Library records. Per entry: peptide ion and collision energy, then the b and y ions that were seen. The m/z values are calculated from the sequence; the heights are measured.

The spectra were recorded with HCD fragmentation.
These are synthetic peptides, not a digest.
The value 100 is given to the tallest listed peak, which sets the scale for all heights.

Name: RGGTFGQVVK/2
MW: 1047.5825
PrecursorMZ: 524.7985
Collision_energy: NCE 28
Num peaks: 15
147.113 46 y1
246.181 42 y2
288.648 6 b6++
345.250 8 y3
352.677 21 b7++
372.199 1 b4
402.212 18 b8++
451.746 1 b9++
519.267 8 b5
530.330 2 y5
576.289 9 b6
704.347 84 b7
803.416 100 b8
892.489 5 y9
902.484 61 b9

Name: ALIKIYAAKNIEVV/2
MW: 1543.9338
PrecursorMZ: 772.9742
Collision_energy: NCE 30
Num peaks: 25
118.086 9 y1
185.128 63 b2
217.155 26 y2
298.213 39 b3
426.307 31 b4
486.816 15 b9++
539.392 84 b5
543.837 31 b10++
600.379 20 b11++
624.372 15 y11++
664.900 55 b12++
680.914 10 y12++
701.419 16 y6
702.455 45 b6
714.435 57 b13++
773.492 100 b7
843.493 25 y8
844.529 49 b8
972.624 15 b9
1006.557 48 y9
1086.667 9 b10
1119.641 27 y10
1199.751 17 b11
1247.736 23 y11
1328.794 17 b12

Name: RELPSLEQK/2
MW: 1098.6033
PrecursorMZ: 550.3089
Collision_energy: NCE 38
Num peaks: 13
147.113 25 y1
259.153 3 y4++
275.171 11 y2
286.151 11 b2
399.235 21 b3
404.214 4 y3
583.320 61 b5
696.404 58 b6
701.383 7 y6
814.467 3 y7
825.446 100 b7
943.509 3 y8
953.505 16 b8

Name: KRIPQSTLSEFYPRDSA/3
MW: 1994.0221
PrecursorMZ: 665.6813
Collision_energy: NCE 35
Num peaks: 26
248.174 2 b4++
273.138 9 y5++
285.203 9 b2
312.203 2 b5++
354.669 5 y6++
355.719 5 b6++
398.287 7 b3
406.243 21 b7++
448.215 4 y4
462.785 8 b8++
495.340 2 b4
506.301 5 b9++
545.268 100 y5
570.822 9 b10++
623.399 17 b5
644.356 6 b11++
708.331 54 y6
811.478 12 b7
855.400 62 y7
924.562 7 b8
984.442 21 y8
1011.595 2 b9
1071.474 63 y9
1140.637 7 b10
1184.558 9 y10
1285.606 1 y11

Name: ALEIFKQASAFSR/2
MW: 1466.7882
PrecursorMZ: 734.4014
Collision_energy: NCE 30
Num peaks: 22
175.119 9 y1
185.128 52 b2
262.151 8 y2
314.171 100 b3
409.219 5 y3
427.255 31 b4
447.743 15 y8++
480.257 7 y4
521.277 19 y9++
567.289 21 y5
574.324 10 b5
577.819 22 y10++
638.326 43 y6
642.341 32 y11++
698.883 14 y12++
702.419 4 b6
766.384 85 y7
830.477 9 b7
894.479 67 y8
1041.548 70 y9
1154.632 16 y10
1283.674 12 y11

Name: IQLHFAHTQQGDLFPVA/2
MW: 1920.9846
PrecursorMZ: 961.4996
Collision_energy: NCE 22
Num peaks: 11
286.176 89 y3
433.245 17 y4
688.839 17 b12++
745.381 44 b13++
818.915 100 b14++
847.457 3 b7
867.442 14 b15++
916.976 44 b16++
1376.671 3 b12
1489.755 8 b13
1636.823 33 b14

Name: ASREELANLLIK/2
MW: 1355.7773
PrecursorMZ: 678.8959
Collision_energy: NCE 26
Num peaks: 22
147.113 43 y1
260.197 57 y2
315.178 4 b3
373.281 16 y3
436.217 25 b8++
486.365 5 y4
492.759 79 b9++
549.301 32 b10++
573.263 8 b5
599.861 3 y10++
600.408 4 y5
605.843 6 b11++
671.445 4 y6
686.347 6 b6
757.384 9 b7
784.529 7 y7
871.427 38 b8
913.572 3 y8
984.511 59 b9
1042.614 5 y9
1097.595 100 b10
1210.679 50 b11

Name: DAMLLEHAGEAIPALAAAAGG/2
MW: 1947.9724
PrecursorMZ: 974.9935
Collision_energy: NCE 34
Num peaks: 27
133.061 4 y2
187.071 2 b2
204.098 8 y3
275.135 3 y4
318.112 8 b3
346.172 3 y5
417.209 3 y6
431.196 7 b4
530.293 1 y7
534.245 8 b10++
544.280 4 b5
569.763 23 b11++
626.306 18 b12++
673.323 5 b6
674.832 12 b13++
698.383 10 y9
710.350 10 b14++
766.893 4 b15++
802.411 4 b16++
810.381 14 b7
881.419 21 b8
938.440 6 b9
1067.483 24 b10
1138.520 70 b11
1251.604 100 b12
1419.694 10 b14
1532.778 1 b15

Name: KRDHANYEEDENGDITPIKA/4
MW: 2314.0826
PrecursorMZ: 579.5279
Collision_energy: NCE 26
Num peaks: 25
214.647 27 y4++
218.150 33 y2
265.171 18 y5++
304.667 1 b5++
321.713 4 y6++
331.234 6 y3
361.688 1 b6++
400.230 3 b3
420.186 6 b10+++
428.287 100 y4
443.220 5 b7++
463.201 5 b11+++
507.741 14 b8++
529.334 88 y5
537.289 1 b4
572.263 22 b9++
629.776 75 b10++
642.419 18 y6
694.297 81 b11++
722.369 2 b6
757.445 15 y7
814.467 8 y8
837.343 4 b14++
893.885 1 b15++
1014.475 1 b8

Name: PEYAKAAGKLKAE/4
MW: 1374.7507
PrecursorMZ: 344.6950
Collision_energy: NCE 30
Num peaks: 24
148.060 46 y1
219.098 19 y2
227.103 100 b2
230.642 3 y4++
294.689 4 y5++
295.153 3 b5++
323.200 22 y6++
330.671 12 b6++
347.193 59 y3
358.719 27 y7++
383.892 7 y11+++
390.166 57 b3
394.237 31 y8++
410.240 5 b12+++
458.285 14 y9++
460.277 42 y4
461.203 22 b4
493.803 14 y10++
575.335 46 y11++
579.338 4 b11++
588.372 5 y5
645.393 20 y6
716.430 8 y7
787.467 9 y8

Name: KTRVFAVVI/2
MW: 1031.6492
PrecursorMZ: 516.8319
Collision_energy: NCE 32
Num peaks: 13
132.102 17 y1
231.170 23 y2
316.698 1 b5++
352.216 10 b6++
386.251 1 b3
401.750 47 b7++
451.285 13 b8++
485.319 2 b4
632.388 5 b5
703.425 25 b6
802.493 100 b7
901.562 24 b8
904.561 2 y8

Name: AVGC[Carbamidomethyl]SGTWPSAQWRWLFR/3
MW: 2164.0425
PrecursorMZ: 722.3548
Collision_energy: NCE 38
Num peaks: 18
171.113 38 b2
175.119 53 y1
228.134 22 b3
322.187 8 y2
389.230 2 y5++
435.271 2 y3
482.269 2 y6++
581.817 6 y8++
621.351 15 y4
625.333 9 y9++
673.859 100 y10++
766.899 40 y11++
817.423 16 y12++
845.934 48 y13++
889.450 61 y14++
969.465 17 y15++
997.976 74 y16++
1346.712 9 y10

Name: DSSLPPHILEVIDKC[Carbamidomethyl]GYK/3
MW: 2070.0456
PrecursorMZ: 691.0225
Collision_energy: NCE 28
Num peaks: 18
147.113 1 y1
203.066 4 b2
290.098 8 b3
403.182 2 b4
442.221 1 y7++
491.755 2 y8++
527.228 2 y4
655.323 4 y5
737.890 9 y12++
770.350 4 y6
786.416 12 y13++
834.943 100 y14++
883.434 3 y7
891.485 5 y15++
935.001 7 y16++
982.503 2 y8
1111.545 2 y9
1224.629 2 y10